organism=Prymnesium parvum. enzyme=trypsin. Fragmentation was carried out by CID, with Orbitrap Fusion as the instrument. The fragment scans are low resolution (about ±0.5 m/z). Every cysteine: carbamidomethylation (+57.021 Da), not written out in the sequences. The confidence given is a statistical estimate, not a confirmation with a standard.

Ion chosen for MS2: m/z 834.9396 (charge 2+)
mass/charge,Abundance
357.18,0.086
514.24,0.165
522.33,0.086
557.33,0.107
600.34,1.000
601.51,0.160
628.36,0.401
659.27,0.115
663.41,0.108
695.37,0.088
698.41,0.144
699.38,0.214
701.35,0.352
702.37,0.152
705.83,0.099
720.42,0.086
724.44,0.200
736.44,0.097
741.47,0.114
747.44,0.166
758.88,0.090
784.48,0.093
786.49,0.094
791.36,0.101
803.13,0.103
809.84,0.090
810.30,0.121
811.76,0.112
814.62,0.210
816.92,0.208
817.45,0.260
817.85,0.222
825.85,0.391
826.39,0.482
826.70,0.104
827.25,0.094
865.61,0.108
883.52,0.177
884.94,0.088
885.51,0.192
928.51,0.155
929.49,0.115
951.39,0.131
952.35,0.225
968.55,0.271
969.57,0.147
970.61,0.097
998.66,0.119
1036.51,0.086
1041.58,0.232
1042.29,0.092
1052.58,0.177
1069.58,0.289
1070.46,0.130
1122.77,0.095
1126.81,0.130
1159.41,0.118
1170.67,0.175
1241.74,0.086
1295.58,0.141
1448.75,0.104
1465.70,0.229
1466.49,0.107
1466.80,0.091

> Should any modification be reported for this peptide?
No modifications to list.

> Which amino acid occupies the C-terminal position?
Lysine, written K.

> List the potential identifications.
AIENAELNLTPEAVGK 99%

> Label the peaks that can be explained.
y6 at 600.34 | y7 +T at 701.35 | y8 +L at 814.62 | y9 +N at 928.51 | y10 +L at 1041.58 | y11 +E at 1170.67 | y12 +A at 1241.74 | b6 at 628.36 | b7 +L at 741.47 | b9 +NL at 968.55 | b10 +T at 1069.58 | b12 +PE at 1295.58 | b14 +AV at 1465.70 | b7-NH3 at 724.44 | b10-NH3 at 1052.58 | b14-NH3 at 1448.75 | precursor-H2O(2+) at 826.39 | y6 13C at 601.51 | y7 13C at 702.37 | y9 13C at 929.49 | b9 13C at 969.57 | b10 13C at 1070.46

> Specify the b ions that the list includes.
b6, b7, b9, b10, b12 and b14.

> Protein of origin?
Ribosome recycling factor domain-containing protein (AB1Y20_022380, A0AB34JGZ8), residues 178 to 193.

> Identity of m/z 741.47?
m/z 741.47 is b7: the first 7 residues (AIENAEL), charge 1+.

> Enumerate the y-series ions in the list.
y6, y7, y8, y9, y10, y11 and y12.